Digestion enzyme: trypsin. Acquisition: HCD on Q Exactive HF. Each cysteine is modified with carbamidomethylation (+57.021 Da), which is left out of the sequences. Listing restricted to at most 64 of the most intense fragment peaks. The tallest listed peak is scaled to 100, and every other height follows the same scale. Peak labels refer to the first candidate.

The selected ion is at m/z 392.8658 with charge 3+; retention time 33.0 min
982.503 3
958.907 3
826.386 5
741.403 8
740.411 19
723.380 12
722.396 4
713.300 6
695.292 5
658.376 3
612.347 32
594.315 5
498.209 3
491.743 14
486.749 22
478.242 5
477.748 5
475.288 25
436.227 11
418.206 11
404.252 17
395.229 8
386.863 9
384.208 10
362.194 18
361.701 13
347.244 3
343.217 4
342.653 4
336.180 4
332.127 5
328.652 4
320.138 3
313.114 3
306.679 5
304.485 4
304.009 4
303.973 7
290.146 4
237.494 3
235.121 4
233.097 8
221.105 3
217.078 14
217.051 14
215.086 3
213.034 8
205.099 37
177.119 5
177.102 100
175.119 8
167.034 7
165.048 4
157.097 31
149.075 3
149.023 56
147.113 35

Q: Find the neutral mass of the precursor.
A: 1175.576 Da, found by subtracting 1.00728 from the m/z and multiplying the difference by 3.

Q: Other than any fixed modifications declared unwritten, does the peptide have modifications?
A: The answer is no.

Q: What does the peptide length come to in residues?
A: Its length is 11 residues.

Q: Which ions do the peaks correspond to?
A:
147.11: y1
404.25: y4
475.29: y5
612.35: y6
306.68: y6++
740.41: y7
436.23: y8++
486.75: y9++
205.10: b2
722.40: y7-H2O
723.38: y7-NH3
361.70: y7-H2O++
362.19: y7-NH3++
477.75: y9-H2O++
478.24: y9-NH3++
342.65: b6-H2O++
177.10: a2
386.86: precursor-H2O+++
215.09: internal TM-H2O
233.10: internal TM

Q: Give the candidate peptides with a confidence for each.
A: GFTMQHASGIK, 0.99